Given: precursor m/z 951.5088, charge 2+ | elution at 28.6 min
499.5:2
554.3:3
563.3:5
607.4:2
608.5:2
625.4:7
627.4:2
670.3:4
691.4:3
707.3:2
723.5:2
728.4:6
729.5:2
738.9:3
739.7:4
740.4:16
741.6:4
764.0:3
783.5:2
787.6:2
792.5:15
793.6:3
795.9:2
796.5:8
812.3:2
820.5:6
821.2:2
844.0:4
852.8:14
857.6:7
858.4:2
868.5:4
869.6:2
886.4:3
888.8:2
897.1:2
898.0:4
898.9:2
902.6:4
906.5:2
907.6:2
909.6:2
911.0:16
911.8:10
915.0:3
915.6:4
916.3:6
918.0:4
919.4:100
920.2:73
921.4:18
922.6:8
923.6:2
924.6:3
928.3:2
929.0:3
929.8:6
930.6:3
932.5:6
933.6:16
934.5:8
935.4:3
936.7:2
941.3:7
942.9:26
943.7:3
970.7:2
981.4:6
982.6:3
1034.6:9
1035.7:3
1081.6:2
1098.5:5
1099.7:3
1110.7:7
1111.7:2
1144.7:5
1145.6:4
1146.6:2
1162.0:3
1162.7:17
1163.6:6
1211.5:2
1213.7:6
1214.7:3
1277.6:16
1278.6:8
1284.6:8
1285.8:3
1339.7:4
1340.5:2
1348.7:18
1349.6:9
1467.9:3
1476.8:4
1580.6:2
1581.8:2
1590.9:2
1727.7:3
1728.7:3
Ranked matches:
* VVLNKADQIETQQLM[Oxidation]R, probability 99%
PTMs: oxidation on M15
Chemical formula: C80H140N24O27S
Mass error: -0.5 ppm
Backbone bonds with an ion: 10 of 15
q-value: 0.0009
Neutral mass: 1901.003 Da
Peak assignments:
| m/z | ion |
|---|---|
| 554.3 | b5 |
| 563.3 | y4 |
| 607.4 | b6-H2O |
| 625.4 | b6 |
| 691.4 | y5 |
| 723.5 | b7-NH3 |
| 740.4 | b7 |
| 792.5 | y6 |
| 793.6 | y6 isotope |
| 852.8 | y14++ |
| 868.5 | b8 |
| 869.6 | b8 isotope |
| 942.9 | precursor-H2O++ |
| 1034.6 | y8 |
| 1035.7 | y8 isotope |
| 1110.7 | b10 |
| 1111.7 | b10 isotope |
| 1144.7 | y9-H2O |
| 1162.7 | y9 |
| 1163.6 | y9 isotope |
| 1277.6 | y10 |
| 1278.6 | y10 isotope |
| 1339.7 | b12 |
| 1340.5 | b12 isotope |
| 1348.7 | y11 |
| 1349.6 | y11 isotope |
| 1467.9 | b13 |
| 1476.8 | y12 |

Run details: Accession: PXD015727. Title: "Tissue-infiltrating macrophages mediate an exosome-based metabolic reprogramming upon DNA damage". Material from Mus musculus was analysed. Recorded for this sample: run type: fraction series; material: bone marrow-derived macrophage conditioned medium; medium: serum-free medium; time: 24 hours culture; extract: SDS-PAGE gel slices, in-gel trypsin digest. Enzymatic digestion was performed using trypsin. The experiment used LTQ Orbitrap as its mass spectrometer. Fragment m/z values are accurate only to about 0.5.